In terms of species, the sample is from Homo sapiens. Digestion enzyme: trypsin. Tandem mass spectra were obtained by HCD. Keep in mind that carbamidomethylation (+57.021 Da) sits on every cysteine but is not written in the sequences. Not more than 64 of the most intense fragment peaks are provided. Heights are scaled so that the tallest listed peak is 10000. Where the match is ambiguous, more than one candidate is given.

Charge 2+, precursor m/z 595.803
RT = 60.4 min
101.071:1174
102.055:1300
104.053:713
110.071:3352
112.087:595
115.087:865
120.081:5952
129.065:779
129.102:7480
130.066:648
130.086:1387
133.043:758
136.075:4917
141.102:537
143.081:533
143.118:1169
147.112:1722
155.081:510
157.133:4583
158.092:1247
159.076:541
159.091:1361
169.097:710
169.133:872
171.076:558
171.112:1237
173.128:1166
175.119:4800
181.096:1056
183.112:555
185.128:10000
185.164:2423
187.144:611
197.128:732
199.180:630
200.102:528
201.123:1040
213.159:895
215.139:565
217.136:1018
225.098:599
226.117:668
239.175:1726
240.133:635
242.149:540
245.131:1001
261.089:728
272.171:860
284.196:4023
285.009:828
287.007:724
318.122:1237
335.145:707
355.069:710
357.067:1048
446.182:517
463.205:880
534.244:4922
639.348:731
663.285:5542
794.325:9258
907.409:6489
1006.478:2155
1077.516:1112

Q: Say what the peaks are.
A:
175.119 → y1
335.145 → y2
463.205 → y3
534.244 → y4
663.285 → y5
794.325 → y6
907.409 → y7
1006.478 → y8
1077.516 → y9
185.128 → b2
284.196 → b3
158.092 → y1-NH3
318.122 → y2-NH3
446.182 → y3-NH3
639.348 → b6-H2O
157.133 → a2
143.118 → AV-CO internal
171.112 → AV internal
185.164 → VL-CO internal
200.102 → AQ internal
213.159 → VL internal
217.136 → LM-CO internal
245.131 → LM internal
261.089 → ME internal
101.071 → immonium Q
102.055 → immonium E
104.053 → immonium M
112.087 → immonium R-NH3
133.043 → immonium C(cam)

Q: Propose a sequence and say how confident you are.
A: LAVLMEAQCR (confidence 99%)

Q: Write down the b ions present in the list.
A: b2 and b3.

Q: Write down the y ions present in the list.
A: y1, y2, y3, y4, y5, y6, y7, y8 and y9.

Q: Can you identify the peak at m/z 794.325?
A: The signal at m/z 794.325 is annotated y6: the last 6 residues (MEAQCR), charge 1+.

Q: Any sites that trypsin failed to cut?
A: Missed cleavages: none.